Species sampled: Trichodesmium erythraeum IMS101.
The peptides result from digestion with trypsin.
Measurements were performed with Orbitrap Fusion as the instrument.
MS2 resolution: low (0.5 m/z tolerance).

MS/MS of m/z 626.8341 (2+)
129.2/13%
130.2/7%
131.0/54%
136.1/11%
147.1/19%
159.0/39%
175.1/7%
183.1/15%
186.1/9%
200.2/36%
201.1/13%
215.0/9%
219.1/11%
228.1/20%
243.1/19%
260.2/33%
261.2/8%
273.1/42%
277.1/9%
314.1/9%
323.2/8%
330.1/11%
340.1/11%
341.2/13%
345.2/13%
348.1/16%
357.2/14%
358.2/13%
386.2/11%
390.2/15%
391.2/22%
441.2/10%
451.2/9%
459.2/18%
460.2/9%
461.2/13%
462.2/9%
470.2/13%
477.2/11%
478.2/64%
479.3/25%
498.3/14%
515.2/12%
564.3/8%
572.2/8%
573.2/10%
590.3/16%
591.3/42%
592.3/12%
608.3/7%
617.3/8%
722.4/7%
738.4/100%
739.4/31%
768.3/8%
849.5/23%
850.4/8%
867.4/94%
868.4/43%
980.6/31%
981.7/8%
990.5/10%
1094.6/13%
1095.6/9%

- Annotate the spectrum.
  [(738.4, "y_6"), (867.4, "y_7"), (478.2, "y_4"), (131.0, "a_2"), (868.4, "y_7 isotope"), (591.3, "y_5"), (273.1, "b_3"), (159.0, "b_2"), (260.2, "y_2"), (980.6, "y_8"), (739.4, "y_6 isotope"), (479.3, "y_4 isotope"), (849.5, "y_7-H2O"), (391.2, "y_3"), (147.1, "y_1"), (243.1, "y_2-NH3"), (498.3, "b_5-NH3"), (1094.6, "y_9"), (461.2, "y_4-NH3"), (515.2, "b_5"), (592.3, "y_5 isotope"), (386.2, "b_4"), (1095.6, "y_9 isotope"), (981.7, "y_8 isotope")]

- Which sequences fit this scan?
  * SANLEFISMLK (0.99)

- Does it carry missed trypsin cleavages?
  There are none.

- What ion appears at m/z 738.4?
  m/z 738.4 is due to y_6, that is, the last 6 residues (FISMLK), charge 1+.

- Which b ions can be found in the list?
  b2, b3, b4 and b5.